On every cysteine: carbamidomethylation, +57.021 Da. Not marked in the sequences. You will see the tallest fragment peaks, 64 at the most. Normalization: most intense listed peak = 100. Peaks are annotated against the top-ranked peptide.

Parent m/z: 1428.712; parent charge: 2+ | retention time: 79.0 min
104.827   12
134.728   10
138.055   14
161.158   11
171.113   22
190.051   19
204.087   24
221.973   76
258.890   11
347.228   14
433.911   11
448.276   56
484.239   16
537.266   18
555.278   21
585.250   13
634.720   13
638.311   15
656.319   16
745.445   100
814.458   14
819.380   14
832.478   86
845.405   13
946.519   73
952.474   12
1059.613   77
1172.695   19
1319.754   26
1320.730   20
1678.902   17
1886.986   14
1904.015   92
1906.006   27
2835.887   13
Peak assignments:
- b(2)+, 171.113
- y(3)+, 347.228
- y(4)+, 448.276
- b(5)-H2O+, 484.239
- b(6)-H2O+, 555.278
- internal PETQE, 585.250
- b(7)-H2O+, 656.319
- y(7)+, 745.445
- y(8)-H2O+, 814.458
- b(8)-H2O+, 819.380
- y(8)+, 832.478
- y(9)+, 946.519
- y(10)+, 1059.613
- y(11)+, 1172.695
- y(12)+, 1319.754
- y(17)-NH3+, 1886.986
- y(17)+, 1904.015
Likeliest peptide: GLETTATYDPETQEFILNSPTVTSIK via the M+1 peak
Probability: 90%
Modified residues: none; Intensity explained: 67%; Protein: Peroxisomal acyl-coenzyme A oxidase 1 (ACOX1, Q15067); Taxon: Homo sapiens; Observed mass: 2855.409 Da (M+1 peak); Order not fixed by the main ion series: G1-L2, E3-D9, P10-E14, P20-V22, S24-K26

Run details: The sample material stems from Homo sapiens. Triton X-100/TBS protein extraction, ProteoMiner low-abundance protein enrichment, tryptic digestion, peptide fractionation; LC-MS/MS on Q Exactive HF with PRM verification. Experimental condition: material: liver tissue; method: LC-MS/MS, Q Exactive HF. Proteins were subjected to digestion with trypsin. The peptide ions were fragmented by HCD.